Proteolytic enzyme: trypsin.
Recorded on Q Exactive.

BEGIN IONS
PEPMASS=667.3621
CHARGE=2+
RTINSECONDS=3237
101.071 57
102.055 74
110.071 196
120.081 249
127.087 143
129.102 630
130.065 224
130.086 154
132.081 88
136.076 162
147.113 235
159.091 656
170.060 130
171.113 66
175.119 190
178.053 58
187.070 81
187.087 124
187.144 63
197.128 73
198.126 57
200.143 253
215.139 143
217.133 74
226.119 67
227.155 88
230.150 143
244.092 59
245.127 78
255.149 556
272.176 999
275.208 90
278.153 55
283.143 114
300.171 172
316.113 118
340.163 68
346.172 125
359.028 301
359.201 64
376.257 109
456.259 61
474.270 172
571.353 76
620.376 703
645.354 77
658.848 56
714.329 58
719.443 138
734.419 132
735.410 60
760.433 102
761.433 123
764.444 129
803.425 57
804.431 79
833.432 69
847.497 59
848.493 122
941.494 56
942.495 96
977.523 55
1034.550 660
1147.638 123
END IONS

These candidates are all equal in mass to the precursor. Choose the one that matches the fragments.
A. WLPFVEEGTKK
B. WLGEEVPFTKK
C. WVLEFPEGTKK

Pick B, WLGEEVPFTKK. b and y ion matches: 6 for A, 10 for B and 4 for C.

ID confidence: very high
Fragment ions: 102.06 [immonium E]; 120.08 [immonium F]; 129.10 [y1-H2O]; 130.09 [y1-NH3]; 147.11 [y1]; 159.09 [immonium W]; 171.11 [internal LG]; 187.07 [internal GE]; 197.13 [internal VP]; 217.13 [internal PF-CO]; 230.15 [internal TK]; 245.13 [internal PF]; 272.18 [a2]; 275.21 [y2]; 300.17 [b2]; 316.11 [internal GEE]; 376.26 [y3]; 474.27 [internal PFTK]; 620.38 [y5]; 658.85 [precursor-NH3^2+]; 719.44 [y6]; 848.49 [y7]; 977.52 [y8]; 1034.55 [y9]; 1147.64 [y10]